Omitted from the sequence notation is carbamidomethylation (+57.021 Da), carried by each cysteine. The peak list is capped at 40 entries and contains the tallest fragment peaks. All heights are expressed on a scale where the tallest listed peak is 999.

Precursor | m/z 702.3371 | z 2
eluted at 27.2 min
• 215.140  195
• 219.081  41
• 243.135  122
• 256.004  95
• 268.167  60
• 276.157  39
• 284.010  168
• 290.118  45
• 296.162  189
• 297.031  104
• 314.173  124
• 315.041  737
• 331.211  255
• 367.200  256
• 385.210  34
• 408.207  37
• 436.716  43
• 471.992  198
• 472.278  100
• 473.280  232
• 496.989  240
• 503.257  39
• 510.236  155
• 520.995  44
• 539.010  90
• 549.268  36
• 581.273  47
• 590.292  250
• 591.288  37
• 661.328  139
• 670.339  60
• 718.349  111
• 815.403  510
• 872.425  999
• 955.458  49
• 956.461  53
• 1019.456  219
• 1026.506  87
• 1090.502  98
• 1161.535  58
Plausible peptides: {"ELAAM[Oxidation]GPGASGDGVR": 0.99}
Mods: oxidation on M5
Chemical formula: C56H94N18O22S
Theoretical neutral mass: 1402.6511 Da
Bonds covered: 10 of 14
Order taken from the database: E1-L2, G11-D12, G13-R15
Explained peaks: y3 +GVR 331.211 | y5 +GD 503.257 | y6 +S 590.292 | y7 +A 661.328 | y8 +G 718.349 | y9 +P 815.403 | y9^2+ 408.207 | y10 +G 872.425 | y10^2+ 436.716 | y11 +M[Oxidation] 1019.456 | y11^2+ 510.236 | y12 +A 1090.502 | y13 +A 1161.535 | y13^2+ 581.273 | b2 +EL 243.135 | b3 +A 314.173 | b4 +A 385.210 | y11-CH4SO 955.458 | y12-CH4SO 1026.506 | y13-CH4SO^2+ 549.268 | b3-H2O 296.162 | b4-H2O 367.200 | a2 215.140 | precursor-CH4SO^2+ 670.339 | internal-AM[Oxidation] 219.081 | internal-AAM[Oxidation] 290.118 | y11-CH4SO isotope 956.461

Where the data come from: Species: Homo sapiens. Digestion: trypsin. Fragmentation technique: HCD.